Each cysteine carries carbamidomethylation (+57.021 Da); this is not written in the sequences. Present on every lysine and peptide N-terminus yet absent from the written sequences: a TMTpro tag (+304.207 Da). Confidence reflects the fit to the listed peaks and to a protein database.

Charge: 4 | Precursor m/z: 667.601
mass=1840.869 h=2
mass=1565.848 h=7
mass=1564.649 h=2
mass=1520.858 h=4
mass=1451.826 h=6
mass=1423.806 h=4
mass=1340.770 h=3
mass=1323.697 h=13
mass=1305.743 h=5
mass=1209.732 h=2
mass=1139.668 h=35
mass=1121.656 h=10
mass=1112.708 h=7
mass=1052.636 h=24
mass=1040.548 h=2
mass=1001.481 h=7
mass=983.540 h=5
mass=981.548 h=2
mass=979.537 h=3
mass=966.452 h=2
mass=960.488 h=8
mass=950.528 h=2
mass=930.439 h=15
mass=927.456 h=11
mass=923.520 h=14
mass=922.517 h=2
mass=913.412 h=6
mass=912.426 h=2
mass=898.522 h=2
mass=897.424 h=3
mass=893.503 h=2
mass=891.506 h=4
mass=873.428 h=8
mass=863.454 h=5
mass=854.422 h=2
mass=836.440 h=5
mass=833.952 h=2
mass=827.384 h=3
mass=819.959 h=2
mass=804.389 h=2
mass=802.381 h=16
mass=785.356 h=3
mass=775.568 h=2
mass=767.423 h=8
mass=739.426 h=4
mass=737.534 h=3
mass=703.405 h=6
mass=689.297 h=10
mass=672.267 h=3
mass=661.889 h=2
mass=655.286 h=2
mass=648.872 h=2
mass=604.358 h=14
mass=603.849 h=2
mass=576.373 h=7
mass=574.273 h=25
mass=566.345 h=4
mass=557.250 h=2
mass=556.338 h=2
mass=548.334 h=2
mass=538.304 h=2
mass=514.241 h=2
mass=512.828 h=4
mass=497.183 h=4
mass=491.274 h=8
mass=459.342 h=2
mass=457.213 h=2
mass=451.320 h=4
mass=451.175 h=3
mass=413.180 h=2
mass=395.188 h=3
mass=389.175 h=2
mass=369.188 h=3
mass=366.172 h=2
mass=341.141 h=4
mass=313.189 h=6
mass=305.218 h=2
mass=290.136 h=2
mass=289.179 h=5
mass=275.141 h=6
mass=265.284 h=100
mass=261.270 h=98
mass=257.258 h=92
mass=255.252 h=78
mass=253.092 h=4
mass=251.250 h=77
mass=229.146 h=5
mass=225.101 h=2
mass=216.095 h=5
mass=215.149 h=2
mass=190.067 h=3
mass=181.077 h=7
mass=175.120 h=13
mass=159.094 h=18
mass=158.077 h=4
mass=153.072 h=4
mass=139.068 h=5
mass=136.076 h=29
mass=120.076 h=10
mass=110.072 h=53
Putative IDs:
1) KWESPSQNTAQLDHFDR [0.99]
Modified residues: only the fixed ones | Molecular formula: C105[13C]14H181N29[15N]4O36 | Calculated monoisotopic mass: 2666.3698 Da | Intensity explained: 26% | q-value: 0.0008 | Neutral mass: 2666.375 Da | Order taken from the database: K1-E3, P5-Q7, H14-D16
Assigned peaks:
110.07 H immonium
159.09 W immonium
175.12 y1
313.19 AQL internal
457.21 y7-NH3(2+)
557.25 y4-NH3
574.27 y4
672.27 y5-NH3
689.30 y5
785.36 y6-NH3
802.38 y6
833.95 b9(2+)
912.43 y7-H2O
913.41 y7-NH3
930.44 y7
1001.48 y8
1052.64 b3
1121.66 b4-H2O
1139.67 b4
1305.74 b6-H2O
1451.83 b7
1565.85 b8
Probable co-eluting peptide: GELYCLPCHDK (3+), giving y1 451.32, b2 491.27, y2 566.35, b3 604.36, y3 703.41, b4 767.42, b5 927.46, y5 960.49

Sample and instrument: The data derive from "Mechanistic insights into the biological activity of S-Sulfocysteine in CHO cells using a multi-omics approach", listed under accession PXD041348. This sample is of Cricetulus griseus origin. Sample conditions: run type: fraction series; strain: CHO-K1 GS; material: cells; extract: tryptic peptides, high pH reversed-phase fraction; fraction: fraction 3. The protein sample was treated with trypsin for digestion. Analysis was carried out on timsTOF Pro.